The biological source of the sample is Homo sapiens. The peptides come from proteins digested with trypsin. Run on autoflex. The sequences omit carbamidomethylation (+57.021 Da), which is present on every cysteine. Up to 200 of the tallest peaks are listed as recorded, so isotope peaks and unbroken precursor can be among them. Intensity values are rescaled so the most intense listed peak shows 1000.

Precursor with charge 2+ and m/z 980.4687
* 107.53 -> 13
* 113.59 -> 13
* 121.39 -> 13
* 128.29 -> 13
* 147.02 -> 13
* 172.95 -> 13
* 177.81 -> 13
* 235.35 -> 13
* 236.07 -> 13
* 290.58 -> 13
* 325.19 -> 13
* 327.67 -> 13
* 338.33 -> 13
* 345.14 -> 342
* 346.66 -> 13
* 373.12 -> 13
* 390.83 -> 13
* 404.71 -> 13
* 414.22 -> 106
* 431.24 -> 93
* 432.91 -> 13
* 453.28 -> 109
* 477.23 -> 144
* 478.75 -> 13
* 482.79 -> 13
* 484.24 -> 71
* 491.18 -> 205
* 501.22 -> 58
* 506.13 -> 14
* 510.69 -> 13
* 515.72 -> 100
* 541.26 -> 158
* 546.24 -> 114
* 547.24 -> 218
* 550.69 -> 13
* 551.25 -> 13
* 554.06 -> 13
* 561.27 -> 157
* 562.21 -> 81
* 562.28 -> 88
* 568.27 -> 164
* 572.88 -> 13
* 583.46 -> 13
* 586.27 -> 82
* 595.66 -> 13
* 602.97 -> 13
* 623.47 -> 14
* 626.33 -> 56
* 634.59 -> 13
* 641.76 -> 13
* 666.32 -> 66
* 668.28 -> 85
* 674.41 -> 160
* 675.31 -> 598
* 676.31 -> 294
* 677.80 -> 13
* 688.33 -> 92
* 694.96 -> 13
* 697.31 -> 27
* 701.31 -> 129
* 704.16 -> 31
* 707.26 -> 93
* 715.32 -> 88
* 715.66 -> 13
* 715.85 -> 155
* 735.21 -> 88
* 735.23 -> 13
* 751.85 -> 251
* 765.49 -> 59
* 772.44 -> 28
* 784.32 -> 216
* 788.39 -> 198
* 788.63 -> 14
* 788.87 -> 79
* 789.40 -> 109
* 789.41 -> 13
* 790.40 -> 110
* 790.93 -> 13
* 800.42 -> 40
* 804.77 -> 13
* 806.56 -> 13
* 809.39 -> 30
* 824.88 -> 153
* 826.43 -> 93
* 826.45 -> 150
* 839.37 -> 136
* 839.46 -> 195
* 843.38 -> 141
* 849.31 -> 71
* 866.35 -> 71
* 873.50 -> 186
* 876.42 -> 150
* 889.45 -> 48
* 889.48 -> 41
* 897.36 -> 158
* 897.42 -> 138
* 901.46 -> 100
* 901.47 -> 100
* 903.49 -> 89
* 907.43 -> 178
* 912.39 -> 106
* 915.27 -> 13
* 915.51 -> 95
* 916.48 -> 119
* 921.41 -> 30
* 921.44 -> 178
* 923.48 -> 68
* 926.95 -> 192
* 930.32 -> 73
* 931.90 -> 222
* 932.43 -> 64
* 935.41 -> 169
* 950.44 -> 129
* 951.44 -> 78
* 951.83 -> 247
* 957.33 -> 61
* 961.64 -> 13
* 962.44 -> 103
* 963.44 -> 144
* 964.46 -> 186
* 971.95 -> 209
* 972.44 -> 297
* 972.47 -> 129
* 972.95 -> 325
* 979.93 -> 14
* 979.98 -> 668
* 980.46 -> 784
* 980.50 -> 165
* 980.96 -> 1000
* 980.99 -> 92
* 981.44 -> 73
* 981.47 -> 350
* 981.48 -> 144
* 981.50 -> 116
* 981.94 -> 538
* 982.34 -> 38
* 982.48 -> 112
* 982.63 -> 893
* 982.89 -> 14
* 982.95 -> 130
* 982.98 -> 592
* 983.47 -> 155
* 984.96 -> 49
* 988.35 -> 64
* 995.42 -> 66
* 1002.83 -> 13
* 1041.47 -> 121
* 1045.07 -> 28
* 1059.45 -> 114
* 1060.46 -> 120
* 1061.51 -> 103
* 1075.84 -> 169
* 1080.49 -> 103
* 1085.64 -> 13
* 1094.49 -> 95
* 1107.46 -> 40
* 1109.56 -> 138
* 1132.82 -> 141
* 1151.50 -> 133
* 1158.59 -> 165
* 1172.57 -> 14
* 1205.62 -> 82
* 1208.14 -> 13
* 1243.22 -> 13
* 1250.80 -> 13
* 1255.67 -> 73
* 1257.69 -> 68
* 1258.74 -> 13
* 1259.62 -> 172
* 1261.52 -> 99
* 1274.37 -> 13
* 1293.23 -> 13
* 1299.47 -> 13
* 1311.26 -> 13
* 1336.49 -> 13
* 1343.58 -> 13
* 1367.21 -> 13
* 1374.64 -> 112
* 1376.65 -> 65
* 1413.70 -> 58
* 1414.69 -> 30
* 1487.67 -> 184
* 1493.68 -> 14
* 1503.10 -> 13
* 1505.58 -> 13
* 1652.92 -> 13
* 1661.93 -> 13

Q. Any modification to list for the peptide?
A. No, nothing to report.

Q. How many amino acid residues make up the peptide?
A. Residue count: 16.

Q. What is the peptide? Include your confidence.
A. ESQLQDTQELLQEENR
Match confidence: near certain

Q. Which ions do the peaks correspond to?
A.
* 345.14 = b_3
* 547.24 = y_4
* 568.27 = b_5-H2O
* 586.27 = b_5
* 675.31 = y_5
* 676.31 = y_5 iso1
* 701.31 = b_6
* 751.85 = y_12++
* 788.39 = y_6
* 789.40 = y_6 iso1
* 790.40 = y_6 iso2
* 901.47 = y_7
* 907.43 = y_15-NH3++
* 912.39 = b_8-H2O
* 971.95 = p-NH3++
* 972.44 = p-NH3++ iso1
* 972.95 = p-NH3++ iso2
* 980.46 = p++
* 980.96 = p++ iso1
* 981.47 = p++ iso2
* 1041.47 = b_9-H2O
* 1059.45 = b_9
* 1060.46 = b_9 iso1
* 1158.59 = y_9
* 1259.62 = y_10
* 1374.64 = y_11
* 1413.70 = b_12

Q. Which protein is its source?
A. Myosin-9 (MYH9, P35579), residues 1307 to 1322.